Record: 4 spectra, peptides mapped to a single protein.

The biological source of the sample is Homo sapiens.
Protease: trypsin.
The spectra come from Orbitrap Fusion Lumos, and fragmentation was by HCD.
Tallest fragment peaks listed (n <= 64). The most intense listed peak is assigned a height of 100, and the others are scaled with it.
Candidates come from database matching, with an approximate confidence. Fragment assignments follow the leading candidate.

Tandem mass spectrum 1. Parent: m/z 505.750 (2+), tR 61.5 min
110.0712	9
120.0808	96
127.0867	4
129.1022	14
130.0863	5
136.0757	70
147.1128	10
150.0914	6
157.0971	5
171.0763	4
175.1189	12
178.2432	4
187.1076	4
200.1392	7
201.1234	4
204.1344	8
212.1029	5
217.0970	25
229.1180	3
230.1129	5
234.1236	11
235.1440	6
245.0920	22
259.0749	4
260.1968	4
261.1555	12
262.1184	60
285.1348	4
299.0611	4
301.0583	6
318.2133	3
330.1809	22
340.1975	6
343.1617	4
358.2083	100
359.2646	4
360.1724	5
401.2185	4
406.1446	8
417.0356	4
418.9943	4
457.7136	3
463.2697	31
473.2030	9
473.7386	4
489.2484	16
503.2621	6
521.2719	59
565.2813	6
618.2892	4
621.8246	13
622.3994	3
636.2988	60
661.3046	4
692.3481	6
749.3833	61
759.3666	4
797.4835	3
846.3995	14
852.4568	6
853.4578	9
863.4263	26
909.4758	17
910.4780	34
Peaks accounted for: 147.1128 y1+, 204.1344 y2+, 261.1555 y3+, 358.2083 y4+, 521.2719 y5+, 636.2988 y6+, 749.3833 y7+, 863.4263 y8+, 262.1184 b2+, 129.1022 y1-H2O+, 130.0863 y1-NH3+, 187.1076 y2-NH3+, 340.1975 y4-H2O+, 618.2892 y6-H2O+, 846.3995 y8-NH3+, 245.0920 b2-NH3+, 473.2030 b4-NH3+, 234.1236 a2+, 201.1234 internal ID-CO, 212.1029 internal PGG, 229.1180 internal ID, 343.1617 internal NID, 120.0808 imm F, 136.0757 imm Y
Candidate peptides:
#1 FNIDYPGGK, 99%

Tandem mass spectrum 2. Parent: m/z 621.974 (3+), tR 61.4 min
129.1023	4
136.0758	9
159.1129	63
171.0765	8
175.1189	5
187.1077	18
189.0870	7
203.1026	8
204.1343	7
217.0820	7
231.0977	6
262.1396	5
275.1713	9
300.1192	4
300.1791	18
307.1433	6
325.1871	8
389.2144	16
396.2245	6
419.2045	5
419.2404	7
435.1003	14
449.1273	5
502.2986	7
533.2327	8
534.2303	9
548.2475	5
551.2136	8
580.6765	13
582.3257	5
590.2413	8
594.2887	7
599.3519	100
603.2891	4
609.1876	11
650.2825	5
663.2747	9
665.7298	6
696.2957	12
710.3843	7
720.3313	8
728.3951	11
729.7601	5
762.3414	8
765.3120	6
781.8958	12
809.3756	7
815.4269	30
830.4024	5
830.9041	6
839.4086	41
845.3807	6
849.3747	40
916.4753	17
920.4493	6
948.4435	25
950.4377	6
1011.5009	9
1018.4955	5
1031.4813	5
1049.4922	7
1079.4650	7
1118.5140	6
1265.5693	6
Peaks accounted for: 204.1343 y2+, 275.1713 y3+, 389.2144 y4+, 502.2986 y5+, 599.3519 y6+, 300.1791 y6++, 728.3951 y7+, 815.4269 y8+, 916.4753 y9+, 781.8958 y14++, 839.4086 y15++, 187.1077 b2+, 720.3313 b6+, 849.3747 b7+, 948.4435 b8+, 1049.4922 b9+, 1265.5693 b11+, 129.1023 y1-H2O+, 582.3257 y6-NH3+, 710.3843 y7-H2O+, 830.4024 y15-H2O++, 1031.4813 b9-H2O+, 1118.5140 b10-H2O+, 159.1129 a2+, 920.4493 a8+, 171.0765 internal TS-H2O, 189.0870 internal TS, 217.0820 internal SE, 325.1871 internal PLN, 396.2245 internal PLNA, 419.2045 internal DFR, 534.2303 internal DFRD, 548.2475 internal FRDE, 830.9041 y15-H2O++ isotope
Candidate peptides:
#1 SVDFRDEVTSEPLNAGK, 99%

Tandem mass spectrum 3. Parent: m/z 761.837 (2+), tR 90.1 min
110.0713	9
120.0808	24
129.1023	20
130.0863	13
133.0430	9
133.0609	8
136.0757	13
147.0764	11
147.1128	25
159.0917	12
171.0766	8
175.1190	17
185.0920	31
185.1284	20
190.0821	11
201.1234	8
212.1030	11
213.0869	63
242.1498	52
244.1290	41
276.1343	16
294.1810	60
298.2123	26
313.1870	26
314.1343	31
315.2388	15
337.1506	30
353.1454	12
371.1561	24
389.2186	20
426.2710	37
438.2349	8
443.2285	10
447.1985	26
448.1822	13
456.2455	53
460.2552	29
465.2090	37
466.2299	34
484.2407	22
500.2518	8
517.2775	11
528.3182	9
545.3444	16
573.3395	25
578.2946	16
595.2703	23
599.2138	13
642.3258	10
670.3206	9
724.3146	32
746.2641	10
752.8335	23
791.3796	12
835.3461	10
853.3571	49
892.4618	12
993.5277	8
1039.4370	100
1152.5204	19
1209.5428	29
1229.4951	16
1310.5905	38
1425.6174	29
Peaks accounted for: 147.1128 y1+, 294.1810 y2+, 466.2299 y4+, 595.2703 y5+, 724.3146 y6+, 853.3571 y7+, 1039.4370 y8+, 1152.5204 y9+, 1209.5428 y10+, 1310.5905 y11+, 1425.6174 y12+, 213.0869 b2+, 314.1343 b3+, 371.1561 b4+, 484.2407 b5+, 670.3206 b6+, 1229.4951 b11+, 129.1023 y1-H2O+, 130.0863 y1-NH3+, 835.3461 y7-H2O+, 353.1454 b4-H2O+, 185.0920 a2+, 456.2455 a5+, 642.3258 a6+, 752.8335 parent-H2O++, 120.0808 imm F, 159.0917 imm W
Candidate peptides:
#1 PDTGLWEEEGDFK, 99%

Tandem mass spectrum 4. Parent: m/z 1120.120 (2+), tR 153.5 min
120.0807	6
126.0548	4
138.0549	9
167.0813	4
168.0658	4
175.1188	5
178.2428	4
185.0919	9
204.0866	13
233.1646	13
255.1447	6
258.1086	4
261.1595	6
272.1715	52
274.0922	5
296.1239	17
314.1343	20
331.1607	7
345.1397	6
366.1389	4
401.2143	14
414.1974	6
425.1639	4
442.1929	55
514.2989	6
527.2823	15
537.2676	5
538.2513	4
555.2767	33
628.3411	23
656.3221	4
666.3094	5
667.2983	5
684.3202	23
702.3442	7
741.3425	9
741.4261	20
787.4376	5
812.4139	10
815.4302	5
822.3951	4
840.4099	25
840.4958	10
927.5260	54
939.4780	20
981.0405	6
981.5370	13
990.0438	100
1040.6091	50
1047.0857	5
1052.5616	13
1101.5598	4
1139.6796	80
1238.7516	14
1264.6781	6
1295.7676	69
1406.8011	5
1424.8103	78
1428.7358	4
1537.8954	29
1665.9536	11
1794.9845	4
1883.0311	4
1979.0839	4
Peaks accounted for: 175.1188 y1+, 272.1715 y2+, 401.2143 y3+, 514.2989 y4+, 628.3411 y5+, 741.4261 y6+, 840.4958 y7+, 927.5260 y8+, 1040.6091 y9+, 1139.6796 y10+, 1238.7516 y11+, 1295.7676 y12+, 1424.8103 y13+, 1537.8954 y14+, 1665.9536 y15+, 1794.9845 y16+, 1979.0839 y18+, 990.0438 y18++, 261.1595 b2+, 702.3442 b6+, 815.4302 b7+, 255.1447 y2-NH3+, 1406.8011 y13-H2O+, 981.0405 y18-H2O++, 981.5370 y18-NH3++, 233.1646 a2+, 787.4376 a7+, 167.0813 internal PS-H2O, 185.0919 internal PS, 258.1086 internal EQ, 296.1239 internal PSE-H2O, 314.1343 internal PSE, 345.1397 internal SEQ, 442.1929 internal PSEQ, 555.2767 internal PSEQI, 684.3202 internal PSEQIQ(+0.98), 120.0807 imm F
Candidate peptides:
#1 FLPSEQIQ(+0.98)GVVISVINLEPR, 99%

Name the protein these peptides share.
Cartilage intermediate layer protein 1 (CILP, O75339).

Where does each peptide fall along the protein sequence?
FNIDYPGGK (60-68), SVDFRDEVTSEPLNAGK (661-677), PDTGLWEEEGDFK (703-715), FLPSEQIQGVVISVINLEPR (764-783).

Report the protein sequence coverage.
59 of 1184 amino acid residues (5%).